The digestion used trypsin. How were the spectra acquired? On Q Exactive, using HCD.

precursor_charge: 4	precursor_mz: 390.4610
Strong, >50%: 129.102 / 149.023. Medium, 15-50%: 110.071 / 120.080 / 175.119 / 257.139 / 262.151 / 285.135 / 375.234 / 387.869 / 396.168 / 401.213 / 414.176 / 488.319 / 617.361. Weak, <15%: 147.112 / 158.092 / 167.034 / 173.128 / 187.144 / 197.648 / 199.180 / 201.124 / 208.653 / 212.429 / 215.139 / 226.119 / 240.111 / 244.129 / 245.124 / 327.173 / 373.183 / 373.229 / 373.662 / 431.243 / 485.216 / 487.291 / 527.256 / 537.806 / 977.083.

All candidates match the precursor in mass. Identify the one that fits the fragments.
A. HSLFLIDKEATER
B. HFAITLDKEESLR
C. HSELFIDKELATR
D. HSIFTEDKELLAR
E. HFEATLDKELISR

Final answer: E, HFEATLDKELISR.

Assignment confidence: 0.99
Matched peaks:
110.071: Imm-H
120.080: Imm-F
158.092: y1-NH3
173.128: int IS-CO
175.119: y1
187.144: int TL-CO
201.124: int IS
215.139: int TL
244.129: int DK
245.124: y2-NH3
257.139: a2
262.151: y2
285.135: b2
373.229: y6²⁺
375.234: y3
396.168: b3-H2O
414.176: b3
485.216: b4
487.291: y8²⁺
488.319: y4
527.256: b9-H2O²⁺
537.806: y9²⁺
617.361: y5